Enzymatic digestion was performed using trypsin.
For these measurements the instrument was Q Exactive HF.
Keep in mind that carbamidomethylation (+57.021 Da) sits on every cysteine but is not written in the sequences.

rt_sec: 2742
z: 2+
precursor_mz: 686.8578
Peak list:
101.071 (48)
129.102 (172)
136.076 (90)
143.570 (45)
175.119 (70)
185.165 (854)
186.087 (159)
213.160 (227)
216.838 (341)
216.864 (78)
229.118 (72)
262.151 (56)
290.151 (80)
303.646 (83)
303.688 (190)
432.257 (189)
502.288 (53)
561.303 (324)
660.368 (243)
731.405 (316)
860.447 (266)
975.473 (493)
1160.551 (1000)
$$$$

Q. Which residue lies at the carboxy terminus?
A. Arginine [R].

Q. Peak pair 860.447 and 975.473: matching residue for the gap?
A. Here the gap is 115.026, a match for aspartate (D) with its residue mass of 115.027.

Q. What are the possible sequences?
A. VIGQDEAVEAVSR - 99%

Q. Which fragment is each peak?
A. 101.071 Imm-Q; 175.119 y1; 185.165 a2; 186.087 GQ internal; 213.160 b2; 229.118 VE internal; 262.151 y2; 432.257 y4; 561.303 y5; 660.368 y6; 731.405 y7; 860.447 y8; 975.473 y9; 1160.551 y11

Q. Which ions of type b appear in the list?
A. b2.

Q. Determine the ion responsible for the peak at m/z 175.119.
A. m/z 175.119: y1, the last residue (R), charge 1+.

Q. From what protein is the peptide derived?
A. ATP-dependent Clp protease ATP-binding subunit (IGS65_003420, A0AAX1K4C1), residues 418 to 430.